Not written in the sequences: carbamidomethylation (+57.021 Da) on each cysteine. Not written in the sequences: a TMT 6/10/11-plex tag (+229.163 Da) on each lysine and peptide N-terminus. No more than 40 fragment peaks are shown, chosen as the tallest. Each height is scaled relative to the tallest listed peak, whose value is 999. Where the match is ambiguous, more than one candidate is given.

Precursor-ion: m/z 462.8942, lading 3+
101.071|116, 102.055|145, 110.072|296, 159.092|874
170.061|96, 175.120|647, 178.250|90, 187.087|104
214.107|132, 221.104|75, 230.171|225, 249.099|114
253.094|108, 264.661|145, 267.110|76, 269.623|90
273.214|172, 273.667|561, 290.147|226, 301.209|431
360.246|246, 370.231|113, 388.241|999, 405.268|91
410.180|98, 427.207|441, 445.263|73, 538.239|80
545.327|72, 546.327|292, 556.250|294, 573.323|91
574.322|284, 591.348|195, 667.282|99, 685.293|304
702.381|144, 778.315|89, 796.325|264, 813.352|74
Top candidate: ASWQEEHDR, probability 99%
PTMs: only the fixed ones; Chemical formula: C56[13C]4H88N17[15N]O20; Theoretical neutral mass: 1385.6527 Da; Precursor mass error: +5.8 ppm; Matched intensity: 81%; Bonds covered: 8 of 8; Protein's organism: Desulfitobacterium hafniense; Neutral mass: 1385.661 Da; Residues whose order the peaks leave open: none
Matched peaks:
101.071|116 <imm(Q)>, 102.055|145 <imm(E)>, 110.072|296 <imm(H)>, 159.092|874 <imm(W)>
170.061|96 <?>, 175.120|647 <y1>, 178.250|90 <?>, 187.087|104 <?>
214.107|132 <y3^2>, 221.104|75 <?>, 230.171|225 <intact tag>, 249.099|114 <int. EH-18>
253.094|108 <int. HD>, 264.661|145 <?>, 267.110|76 <int. EH>, 269.623|90 <y4-18^2>
273.214|172 <a1>, 273.667|561 <?>, 290.147|226 <y2>, 301.209|431 <b1>
360.246|246 <a2>, 370.231|113 <b2-18>, 388.241|999 <b2>, 405.268|91 <?>
410.180|98 <y3-17>, 427.207|441 <y3>, 445.263|73 <?>, 538.239|80 <y4-18>
545.327|72 <?>, 546.327|292 <a3>, 556.250|294 <y4>, 573.323|91 <?>
574.322|284 <b3>, 591.348|195 <?>, 667.282|99 <y5-18>, 685.293|304 <y5>
702.381|144 <b4>, 778.315|89 <?>, 796.325|264 <y6-17>, 813.352|74 <y6>

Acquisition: The sample originates from Desulfitobacterium hafniense DCB-2. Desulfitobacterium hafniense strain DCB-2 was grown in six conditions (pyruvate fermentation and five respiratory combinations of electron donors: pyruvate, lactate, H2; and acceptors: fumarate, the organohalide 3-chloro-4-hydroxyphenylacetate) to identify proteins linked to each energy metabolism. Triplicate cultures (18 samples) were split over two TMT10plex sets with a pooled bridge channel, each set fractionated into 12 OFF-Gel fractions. Recorded for this sample: strain: DCB-2; material: cells; extract: OFF-Gel peptide fraction; fraction: 03. Protein cleavage by trypsin. The fragmentation method was HCD, and the measurements were made on Orbitrap Fusion Lumos.